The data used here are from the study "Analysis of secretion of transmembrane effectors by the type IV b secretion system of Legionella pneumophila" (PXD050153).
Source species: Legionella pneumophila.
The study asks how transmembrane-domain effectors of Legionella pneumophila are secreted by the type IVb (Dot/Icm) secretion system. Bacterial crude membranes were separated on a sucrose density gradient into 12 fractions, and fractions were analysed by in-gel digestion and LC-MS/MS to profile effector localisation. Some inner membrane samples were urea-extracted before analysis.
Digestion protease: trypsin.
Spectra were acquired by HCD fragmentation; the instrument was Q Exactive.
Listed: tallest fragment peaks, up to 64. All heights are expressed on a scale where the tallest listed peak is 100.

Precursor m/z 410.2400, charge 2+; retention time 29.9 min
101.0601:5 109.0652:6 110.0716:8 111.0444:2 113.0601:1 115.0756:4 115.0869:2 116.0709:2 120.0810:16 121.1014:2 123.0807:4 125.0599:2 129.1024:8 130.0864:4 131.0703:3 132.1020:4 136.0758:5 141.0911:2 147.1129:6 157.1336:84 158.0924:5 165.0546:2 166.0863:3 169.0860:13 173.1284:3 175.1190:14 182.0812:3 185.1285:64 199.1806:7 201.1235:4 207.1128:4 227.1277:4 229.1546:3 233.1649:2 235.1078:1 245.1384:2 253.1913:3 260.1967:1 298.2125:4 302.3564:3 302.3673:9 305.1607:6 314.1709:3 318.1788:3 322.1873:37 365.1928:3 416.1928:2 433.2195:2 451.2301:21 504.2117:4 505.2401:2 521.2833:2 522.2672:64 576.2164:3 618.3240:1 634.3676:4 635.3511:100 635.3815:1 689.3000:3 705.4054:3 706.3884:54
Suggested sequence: LALAQ[+0.9840]FR (secure, 99%)
Mods: deamidation on Q5
Formula: C38H62N10O10
Precursor mass error: +0.5 ppm
Intensity explained: 75%
Precursor neutral mass: 818.465 Da
Order taken from the database: none
Fragment ions: 120.0810 -> immonium F, 157.1336 -> a2+, 158.0924 -> y1-NH3+, 175.1190 -> y1+, 185.1285 -> b2+, 298.2125 -> b3+, 305.1607 -> y2-NH3+, 314.1709 -> int(LAQ[+0.9840]), 318.1788 -> y5++, 322.1873 -> y2+, 433.2195 -> y3-H2O+, 451.2301 -> y3+, 505.2401 -> y4-NH3+, 522.2672 -> y4+, 618.3240 -> y5-NH3+, 635.3511 -> y5+, 706.3884 -> y6+